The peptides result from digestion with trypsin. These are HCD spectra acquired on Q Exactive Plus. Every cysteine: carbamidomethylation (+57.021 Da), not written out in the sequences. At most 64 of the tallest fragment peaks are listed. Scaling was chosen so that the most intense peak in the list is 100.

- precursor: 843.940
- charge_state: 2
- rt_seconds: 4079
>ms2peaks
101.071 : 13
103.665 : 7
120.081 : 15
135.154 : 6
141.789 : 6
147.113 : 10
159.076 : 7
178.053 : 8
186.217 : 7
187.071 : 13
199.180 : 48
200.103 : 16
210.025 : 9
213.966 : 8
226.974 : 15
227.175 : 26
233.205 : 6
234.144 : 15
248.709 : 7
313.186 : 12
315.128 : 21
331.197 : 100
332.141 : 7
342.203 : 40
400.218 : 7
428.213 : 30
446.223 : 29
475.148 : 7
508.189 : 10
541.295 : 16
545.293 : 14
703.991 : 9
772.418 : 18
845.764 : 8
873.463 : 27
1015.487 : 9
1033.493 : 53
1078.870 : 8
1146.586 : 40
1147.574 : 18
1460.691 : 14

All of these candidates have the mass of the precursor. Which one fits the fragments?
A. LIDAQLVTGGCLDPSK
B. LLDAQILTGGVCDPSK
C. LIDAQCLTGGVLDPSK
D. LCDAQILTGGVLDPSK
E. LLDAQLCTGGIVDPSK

Candidate E. Tally of matched b and y ions: 10 for A, 10 for B, 11 for C, 6 for D and 13 for E.

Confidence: secure
Fragment ions:
y1	147.113
y2	234.144
y3	331.197
y4	446.223
y5	545.293
y8	772.418
y9	873.463
y10	1033.493
y11	1146.586
y14	1460.691
b2	227.175
b3	342.203
b5	541.295
y3-H2O	313.186
y4-H2O	428.213
y10-H2O	1015.487
a2	199.180
internal TG	159.076
internal DA	187.071
internal AQ	200.103
internal DAQ	315.128
imm. Q	101.071